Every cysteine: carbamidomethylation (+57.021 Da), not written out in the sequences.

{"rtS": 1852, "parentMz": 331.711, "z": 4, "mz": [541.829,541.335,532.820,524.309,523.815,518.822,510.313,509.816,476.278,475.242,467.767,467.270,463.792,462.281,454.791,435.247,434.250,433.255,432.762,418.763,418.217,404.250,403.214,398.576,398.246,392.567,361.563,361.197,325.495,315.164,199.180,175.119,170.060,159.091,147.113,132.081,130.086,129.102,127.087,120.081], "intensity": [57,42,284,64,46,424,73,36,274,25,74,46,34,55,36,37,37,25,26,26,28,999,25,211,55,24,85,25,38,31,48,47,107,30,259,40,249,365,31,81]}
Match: IQRGPVRGISIK
Assignment confidence: 0.99
Modifications: none
Elemental formula: C58H106N20O15
Share of listed intensity explained: 56%
From protein: Small ribosomal subunit protein eS17 (RPS17, P08708)
Taxon: Homo sapiens
Measured neutral mass: 1322.815 Da
Peak identities: 129.102 is y1-H2O; 130.086 is y1-NH3; 147.113 is y1; 361.563 is y10 3+; 398.246 is b3; 404.250 is b7 2+; 432.762 is b8 2+; 454.791 is y9-H2O 2+; 463.792 is y9 2+; 523.815 is b10-H2O 2+; 524.309 is b10-NH3 2+; 532.820 is b10 2+

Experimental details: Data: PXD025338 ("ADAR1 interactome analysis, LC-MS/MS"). Sampled organism(s): Homo sapiens. The sample: strain: HEK-293T; material: cells. The peptides result from digestion with trypsin. Measured on Q Exactive (HCD).